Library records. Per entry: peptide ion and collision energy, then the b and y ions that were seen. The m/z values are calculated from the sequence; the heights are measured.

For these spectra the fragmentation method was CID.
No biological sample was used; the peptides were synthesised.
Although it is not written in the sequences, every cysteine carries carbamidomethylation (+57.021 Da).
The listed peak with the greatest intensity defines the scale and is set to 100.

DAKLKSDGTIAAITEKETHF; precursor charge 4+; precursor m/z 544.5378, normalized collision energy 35
- 166.086|17 [y1]
- 187.071|10 [b2]
- 215.131|2 [b6^3]
- 264.129|5 [y6^3]
- 297.812|2 [y7^3]
- 303.145|7 [y2]
- 315.166|7 [b3]
- 322.192|15 [b6^2]
- 331.169|10 [y5^2]
- 343.857|2 [b10^3]
- 359.185|5 [y9^3]
- 379.706|41 [b7^2]
- 382.865|7 [y10^3]
- 391.215|2 [b12^3]
- 395.690|5 [y6^2]
- 404.193|24 [y3]
- 408.217|7 [b8^2]
- 420.559|10 [y11^3]
- 428.250|22 [b4]
- 446.214|20 [y7^2]
- 454.242|12 [y12^3]
- 458.740|10 [b9^2]
- 473.249|7 [y13^3]
- 502.756|17 [y8^2]
- 511.591|88 [y14^3]
- 515.282|12 [b10^2]
- 533.235|66 [y4]
- 548.305|7 [b16^3]
- 550.801|7 [b11^2]
- 556.345|15 [b5]
- 573.793|100 [y10^2]
- 583.300|10 [y16^3]
- 586.320|24 [b12^2]
- 591.319|15 [b17^3]
- 620.995|88 [y17^3]
- 625.002|22 [b18^3]
- 630.335|32 [y11^2]
- 643.377|27 [b6]
- 661.330|46 [y5]
- 663.693|59 [y18^3]
- 670.688|34 [b19^3]
- 680.859|12 [y12^2]
- 687.372|15 [y19^3]
- 693.385|12 [b14^2]
- 709.370|63 [y13^2]
- 757.907|10 [b15^2]
- 758.404|12 [b7]
- 766.883|10 [y14^2]
- 790.373|17 [y6]
- 810.399|24 [y15^2]
- 815.426|2 [b8]
- 821.954|2 [b16^2]
- 874.447|7 [y16^2]
- 886.475|5 [b17^2]
- 891.421|29 [y7]
- 916.473|5 [b9]
- 936.999|10 [b18^2]
- 1004.505|5 [y8]
- 1005.529|2 [b19^2]

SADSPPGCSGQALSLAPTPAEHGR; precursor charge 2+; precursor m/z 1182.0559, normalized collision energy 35
- 369.199|4 [y3]
- 498.242|3 [y4]
- 569.279|2 [y5]
- 666.332|23 [y6]
- 767.379|2 [y7]
- 772.293|3 [b8]
- 859.325|2 [b9]
- 864.432|76 [y8]
- 904.939|2 [y18^2]
- 935.469|54 [y9]
- 953.465|9 [y19^2]
- 1001.992|84 [y20^2]
- 1044.405|4 [b11]
- 1045.508|100 [y21^2]
- 1048.553|12 [y10]
- 1095.000|3 [b23^2]
- 1103.021|10 [y22^2]
- 1115.442|5 [b12]
- 1135.585|31 [y11]
- 1138.540|3 [y23^2]
- 1228.526|7 [b13]
- 1248.670|11 [y12]
- 1315.558|3 [b14]
- 1319.707|11 [y13]
- 1428.642|9 [b15]
- 1447.765|2 [y14]
- 1499.679|14 [b16]
- 1504.787|5 [y15]
- 1591.819|5 [y16]
- 1697.780|4 [b18]
- 1751.849|2 [y17]
- 1808.871|2 [y18]
- 1905.924|5 [y19]
- 1994.912|1 [b21]

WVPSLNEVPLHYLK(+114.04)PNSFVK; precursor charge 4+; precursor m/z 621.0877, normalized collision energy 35
- 286.155|5 [b2]
- 519.624|4 [y12^3]
- 552.647|1 [y13^3]
- 668.023|2 [b16^3]
- 691.377|1 [y6]
- 732.732|100 [y18^3]
- 778.933|32 [y12^2]
- 826.409|4 [b7]
- 828.467|2 [y13^2]

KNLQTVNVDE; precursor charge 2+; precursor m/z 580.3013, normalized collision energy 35
- 243.145|3 [b2]
- 263.087|61 [y2]
- 342.706|3 [b6^2]
- 356.229|6 [b3]
- 362.156|13 [y3]
- 399.727|4 [b7^2]
- 449.261|10 [b8^2]
- 476.199|64 [y4]
- 484.288|28 [b4]
- 506.775|41 [b9^2]
- 585.336|2 [b5]
- 676.315|29 [y6]
- 684.404|98 [b6]
- 798.447|26 [b7]
- 804.373|8 [y7]
- 897.515|100 [b8]
- 917.457|7 [y8]
- 1012.542|31 [b9]

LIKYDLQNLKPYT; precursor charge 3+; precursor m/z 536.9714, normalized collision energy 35
- 227.175|13 [b2]
- 355.270|3 [b3]
- 368.205|6 [y6^2]
- 373.726|5 [b6^2]
- 380.182|10 [y3]
- 432.235|13 [y7^2]
- 437.755|41 [b7^2]
- 488.777|11 [y8^2]
- 494.777|13 [b8^2]
- 508.277|32 [y4]
- 518.334|13 [b4]
- 551.319|13 [b9^2]
- 615.366|12 [b10^2]
- 621.361|15 [y5]
- 627.822|5 [y10^2]
- 633.361|8 [b5]
- 663.893|4 [b11^2]
- 691.869|100 [y11^2]
- 735.404|43 [y6]
- 745.424|100 [b12^2]
- 746.445|47 [b6]
- 748.411|12 [y12^2]
- 863.462|2 [y7]
- 874.503|7 [b7]
- 988.546|3 [b8]
- 1101.630|4 [b9]

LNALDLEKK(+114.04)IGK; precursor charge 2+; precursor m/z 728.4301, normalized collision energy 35
- 204.134|2 [y2]
- 228.134|10 [b2]
- 299.171|19 [b3]
- 317.218|17 [y3]
- 408.751|1 [y6^2]
- 412.255|5 [b4]
- 449.256|1 [b8^2]
- 465.293|6 [y7^2]
- 522.806|15 [y8^2]
- 527.282|9 [b5]
- 559.356|24 [y4]
- 570.325|6 [b9^2]
- 579.348|32 [y9^2]
- 614.867|26 [y10^2]
- 626.867|7 [b10^2]
- 640.366|7 [b6]
- 655.377|22 [b11^2]
- 671.888|100 [y11^2]
- 687.451|27 [y5]
- 769.409|7 [b7]
- 816.494|21 [y6]
- 897.504|12 [b8]
- 929.578|29 [y7]
- 1044.605|43 [y8]
- 1139.642|16 [b9]
- 1157.689|7 [y9]
- 1228.726|6 [y10]
- 1252.726|50 [b10]
- 1309.747|20 [b11]
- 1342.769|1 [y11]

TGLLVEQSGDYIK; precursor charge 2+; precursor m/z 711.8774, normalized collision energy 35
- 260.197|6 [y2]
- 272.160|17 [b3]
- 385.245|23 [b4]
- 405.703|1 [y7^2]
- 423.260|9 [y3]
- 470.225|3 [y8^2]
- 484.313|32 [b5]
- 519.759|4 [y9^2]
- 538.287|11 [y4]
- 576.301|9 [y10^2]
- 595.309|34 [y5]
- 613.356|19 [b6]
- 632.843|8 [y11^2]
- 661.354|10 [y12^2]
- 682.341|35 [y6]
- 741.414|11 [b7]
- 810.399|25 [y7]
- 828.446|8 [b8]
- 885.468|5 [b9]
- 939.442|100 [y8]
- 1000.495|9 [b10]
- 1038.510|65 [y9]
- 1151.594|24 [y10]
- 1163.558|8 [b11]
- 1264.678|1 [y11]
- 1276.642|30 [b12]

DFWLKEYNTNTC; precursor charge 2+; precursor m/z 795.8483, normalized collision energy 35
- 263.103|2 [b2]
- 280.096|12 [y2]
- 394.139|10 [y3]
- 449.182|38 [b3]
- 495.187|20 [y4]
- 562.266|39 [b4]
- 609.230|46 [y5]
- 656.304|23 [b10^2]
- 664.801|30 [y10^2]
- 690.361|9 [b5]
- 706.828|24 [b11^2]
- 738.335|4 [y11^2]
- 772.293|15 [y6]
- 819.404|20 [b6]
- 901.336|24 [y7]
- 982.467|100 [b7]
- 1029.431|36 [y8]
- 1096.510|53 [b8]
- 1142.515|20 [y9]
- 1197.557|29 [b9]
- 1311.600|25 [b10]
- 1328.594|2 [y10]
- 1412.648|26 [b11]

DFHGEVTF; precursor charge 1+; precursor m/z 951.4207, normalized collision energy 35
- 400.162|13 [b3]
- 457.183|7 [b4]
- 552.266|2 [y5]
- 586.226|53 [b5]
- 685.294|100 [b6]
- 689.325|26 [y6]
- 786.342|34 [b7]
- 836.394|16 [y7]